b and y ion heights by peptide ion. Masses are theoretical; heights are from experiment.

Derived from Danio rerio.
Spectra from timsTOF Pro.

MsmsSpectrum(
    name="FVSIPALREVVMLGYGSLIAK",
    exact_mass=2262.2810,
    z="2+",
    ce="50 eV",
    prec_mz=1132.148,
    mz_values=[218.1499,247.1441,331.2340,334.1761,444.3181,447.2602,531.3501,544.3130,588.3715,728.4341,751.4349,808.4564,884.5353,921.5404,1211.7147,1455.8392],
    intensity_values=[2151,5698,1075,6558,10000,10000,1398,968,5054,6128,3440,3872,2151,2795,2366,2795],
    ann=["y2","b2","y3","b3","y4","b4","y5","b5","y6","b7","y7","y8","b8","y9","b11","b13"]
)

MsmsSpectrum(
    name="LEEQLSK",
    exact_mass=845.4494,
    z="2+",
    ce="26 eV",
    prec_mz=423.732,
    mz_values=[234.1448,347.2289,372.1765,475.2875,604.3301,733.3727],
    intensity_values=[5049,4189,2380,4380,6382,10000],
    ann=["y2","y3","b3","y4","y5","y6"]
)

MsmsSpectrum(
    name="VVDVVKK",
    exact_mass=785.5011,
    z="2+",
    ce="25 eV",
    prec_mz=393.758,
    mz_values=[199.1441,275.2078,314.1711,374.2762,413.2395,473.3446,588.3715,687.4399],
    intensity_values=[795,1523,2847,2683,2615,2615,10000,3940],
    ann=["b2","y2","b3","y3","b4","y4","y5","y6"]
)

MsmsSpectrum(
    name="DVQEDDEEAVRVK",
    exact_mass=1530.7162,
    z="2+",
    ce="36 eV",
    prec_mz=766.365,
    mz_values=[343.1612,402.2823,472.2038,501.3507,572.3879,587.2308,701.4304,830.4730,1060.5270,1189.5696],
    intensity_values=[4868,1184,8945,6055,5396,4868,1448,10000,2896,1184],
    ann=["b3","y3","b4","y4","y5","b5","y6","y7","y9","y10"]
)

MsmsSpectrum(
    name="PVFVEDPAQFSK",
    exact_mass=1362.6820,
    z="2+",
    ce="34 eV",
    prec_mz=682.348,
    mz_values=[197.1284,344.1969,381.2133,443.2653,509.2718,572.3079,580.3090,677.3617,687.3348,792.3887,921.4312,983.4833,1020.4996,1167.5681,1266.6365],
    intensity_values=[5244,9878,5244,3660,3049,1464,1219,8169,10000,1219,5610,2683,2561,1219,4756],
    ann=["b2","b3","y3","b4","y4","b5","y5","y6","b6","y7","y8","b9","y9","y10","y11"]
)